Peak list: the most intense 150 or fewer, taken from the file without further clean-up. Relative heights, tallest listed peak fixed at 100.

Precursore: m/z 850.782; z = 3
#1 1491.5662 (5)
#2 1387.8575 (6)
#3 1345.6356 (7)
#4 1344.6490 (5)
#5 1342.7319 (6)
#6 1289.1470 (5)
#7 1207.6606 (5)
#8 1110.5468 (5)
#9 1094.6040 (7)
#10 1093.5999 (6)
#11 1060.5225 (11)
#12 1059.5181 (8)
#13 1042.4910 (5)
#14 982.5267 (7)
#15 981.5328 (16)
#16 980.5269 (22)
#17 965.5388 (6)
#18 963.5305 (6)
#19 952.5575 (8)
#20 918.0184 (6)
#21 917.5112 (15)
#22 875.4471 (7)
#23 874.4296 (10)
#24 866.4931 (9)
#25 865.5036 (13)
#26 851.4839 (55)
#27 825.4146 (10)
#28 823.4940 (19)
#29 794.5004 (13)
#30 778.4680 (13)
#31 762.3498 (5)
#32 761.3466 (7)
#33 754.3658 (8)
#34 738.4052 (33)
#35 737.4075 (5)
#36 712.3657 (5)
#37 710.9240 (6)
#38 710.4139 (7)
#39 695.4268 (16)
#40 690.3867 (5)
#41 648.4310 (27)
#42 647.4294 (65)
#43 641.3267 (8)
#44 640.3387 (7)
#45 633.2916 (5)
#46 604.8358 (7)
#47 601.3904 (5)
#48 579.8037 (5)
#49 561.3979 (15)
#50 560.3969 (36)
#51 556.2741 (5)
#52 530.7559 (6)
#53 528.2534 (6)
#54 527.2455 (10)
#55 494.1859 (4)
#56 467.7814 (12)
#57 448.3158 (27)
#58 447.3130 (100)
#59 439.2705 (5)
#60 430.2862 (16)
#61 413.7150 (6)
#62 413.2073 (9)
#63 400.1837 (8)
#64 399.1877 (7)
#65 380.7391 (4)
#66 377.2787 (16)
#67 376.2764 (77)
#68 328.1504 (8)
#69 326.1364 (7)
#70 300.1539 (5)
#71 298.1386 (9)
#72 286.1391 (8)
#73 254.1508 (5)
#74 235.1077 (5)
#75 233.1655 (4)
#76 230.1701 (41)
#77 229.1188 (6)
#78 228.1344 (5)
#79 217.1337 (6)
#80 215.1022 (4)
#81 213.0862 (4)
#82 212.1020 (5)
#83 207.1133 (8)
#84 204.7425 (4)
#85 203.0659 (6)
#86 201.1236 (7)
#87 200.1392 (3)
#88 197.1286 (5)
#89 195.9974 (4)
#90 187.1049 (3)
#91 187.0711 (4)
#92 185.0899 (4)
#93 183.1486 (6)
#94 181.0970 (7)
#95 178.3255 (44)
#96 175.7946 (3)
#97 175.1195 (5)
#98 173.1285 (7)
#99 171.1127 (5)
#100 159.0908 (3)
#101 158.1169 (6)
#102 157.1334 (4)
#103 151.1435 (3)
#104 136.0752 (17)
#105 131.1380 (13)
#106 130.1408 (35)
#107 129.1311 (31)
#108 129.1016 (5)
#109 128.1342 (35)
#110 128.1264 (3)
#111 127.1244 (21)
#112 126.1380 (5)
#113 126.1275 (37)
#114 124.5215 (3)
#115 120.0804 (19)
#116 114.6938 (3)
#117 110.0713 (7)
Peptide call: YAPTEAQLNAVDALIDSMSLAK(tmt)
Assignment confidence: near certain, 99%
Alternatives: none found
Share of listed intensity explained: 59%; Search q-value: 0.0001; Protein: X-ray repair cross-complementing protein 5 (XRCC5, P13010); Taxon: Homo sapiens; Order taken from the database: Y1-A2, P3-A6, N9-A10, V11-A13
Fragment matches: [(376.2764, "y1"), (447.3130, "y2"), (560.3969, "y3"), (647.4294, "y4"), (778.4680, "y5"), (865.5036, "y6"), (980.5269, "y7"), (235.1077, "b2"), (633.2916, "b6"), (761.3466, "b7"), (874.4296, "b8"), (1059.5181, "b10"), (1344.6490, "b13"), (430.2862, "y2-NH3"), (737.4075, "y12-H2O^2"), (1042.4910, "b10-NH3"), (207.1133, "a2"), (171.1127, "int AV"), (173.1285, "int SL-CO"), (187.0711, "int DA"), (200.1392, "int LN-CO"), (201.1236, "int SL"), (203.0659, "int DS"), (215.1022, "int VD"), (228.1344, "int LN"), (229.1188, "int ID"), (286.1391, "int AVD"), (300.1539, "int DAL"), (328.1504, "int PTE"), (399.1877, "int APTE"), (400.1837, "int NAVD"), (527.2455, "int PTEAQ"), (136.0752, "Y immonium"), (230.1701, "intact tag"), (126.1275, "reporter ion"), (127.1244, "reporter ion"), (128.1264, "reporter ion"), (128.1342, "reporter ion"), (129.1311, "reporter ion"), (130.1408, "reporter ion"), (131.1380, "reporter ion"), (377.2787, "y1+i"), (448.3158, "y2+i"), (528.2534, "int PTEAQ+i"), (561.3979, "y3+i"), (648.4310, "y4+i"), (762.3498, "b7+i"), (981.5328, "y7+i")]

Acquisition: organism=Homo sapiens. Experimental condition: material: cultured cells. Protease for the digest: trypsin. Note that the data were acquired on Orbitrap Fusion Lumos with HCD fragmentation.